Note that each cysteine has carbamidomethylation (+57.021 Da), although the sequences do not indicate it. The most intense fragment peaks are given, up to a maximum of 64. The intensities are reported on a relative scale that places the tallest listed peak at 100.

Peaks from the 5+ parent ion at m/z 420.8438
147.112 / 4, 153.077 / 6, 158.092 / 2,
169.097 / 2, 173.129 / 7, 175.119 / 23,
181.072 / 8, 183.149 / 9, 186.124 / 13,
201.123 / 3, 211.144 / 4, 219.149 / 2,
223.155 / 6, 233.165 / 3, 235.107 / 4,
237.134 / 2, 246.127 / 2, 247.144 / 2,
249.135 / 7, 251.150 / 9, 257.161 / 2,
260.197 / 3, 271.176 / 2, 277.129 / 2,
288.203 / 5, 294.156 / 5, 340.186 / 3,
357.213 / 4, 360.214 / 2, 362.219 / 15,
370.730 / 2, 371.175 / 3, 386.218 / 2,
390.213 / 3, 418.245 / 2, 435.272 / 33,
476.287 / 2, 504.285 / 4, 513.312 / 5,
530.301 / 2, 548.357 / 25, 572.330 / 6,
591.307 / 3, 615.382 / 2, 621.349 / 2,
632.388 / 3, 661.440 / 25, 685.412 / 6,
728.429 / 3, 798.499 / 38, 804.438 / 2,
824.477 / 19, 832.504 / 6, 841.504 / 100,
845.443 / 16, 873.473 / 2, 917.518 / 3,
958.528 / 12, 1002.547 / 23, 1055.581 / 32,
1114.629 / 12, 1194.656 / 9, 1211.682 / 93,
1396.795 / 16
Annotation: 158.092 y(1)-NH3; 173.129 int(SL-CO); 175.119 y(1); 183.149 int(PL-CO); 186.124 int(GK); 201.123 int(SL); 211.144 int(PL); 223.155 int(LH-CO); 235.107 int(FS); 251.150 int(LH); 340.186 b(3)-NH3; 357.213 b(3); 371.175 int(PLC); 476.287 a(4); 504.285 b(4); 591.307 b(5); 728.429 y(5); 824.477 y(6)-NH3; 841.504 y(6); 1114.629 y(8); 1194.656 y(9)-NH3; 1211.682 y(9); 1396.795 y(11)
Best candidate: KLDFSLGKPLCLHFLRR (98%)
Mass error: -0.0 ppm | Matched intensity: 52% | Bonds covered: 9 of 16 | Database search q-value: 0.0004 | Organism: Nematostella vectensis | Order not fixed by the main ion series: K1-D3, G7-K8, L10-C11, H13-R16

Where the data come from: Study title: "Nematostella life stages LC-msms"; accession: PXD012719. Organism(s): Nematostella vectensis. enzyme=trypsin. Measurements were performed with Q Exactive as the instrument. Fragment peaks have been charge-reduced to 1+ wherever their charge could be determined.